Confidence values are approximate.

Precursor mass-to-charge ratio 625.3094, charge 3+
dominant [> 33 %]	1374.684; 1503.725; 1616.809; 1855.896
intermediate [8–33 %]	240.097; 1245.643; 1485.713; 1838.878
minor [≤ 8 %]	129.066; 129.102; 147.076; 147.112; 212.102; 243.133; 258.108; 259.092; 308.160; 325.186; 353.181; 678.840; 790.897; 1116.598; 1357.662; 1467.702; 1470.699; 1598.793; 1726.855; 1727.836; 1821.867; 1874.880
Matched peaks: y13 = 1616.809 | y12 = 1503.725 | y11 = 1374.684 | y12-H2O = 1485.713 | b2-H2O = 240.097 | y10 = 1245.643 | b3-H2O = 353.181 | y11-H2O(2+) = 678.840 | b2 = 258.108 | y9 = 1116.598 | y14-H2O = 1726.855 | internal LE = 243.133 | y11-NH3 = 1357.662 | y1-H2O = 129.102 | internal EE = 259.092 | y1 = 147.112
Proposed peptide: EQLEEEEEAKRNLEK, probability 0.99
Mods: none; Error: -0.1 ppm; Share of listed intensity explained: 76%; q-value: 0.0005; Protein: Myosin-9 (Myh9, Q8VDD5); Protein positions: 1343-1357; Neutral mass: 1872.906 Da; Residues the ladder does not order: E1-Q2, E7-E14

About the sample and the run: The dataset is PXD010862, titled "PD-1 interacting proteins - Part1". Sampled organism(s): Mus musculus. Sample conditions: material: CD4+ effector T cells; extract: Strep-Tactin affinity purification of PD-1 complexes. For digestion, trypsin was used. Recorded on Orbitrap Fusion Lumos. Note that fragments of known charge are reported as if singly charged.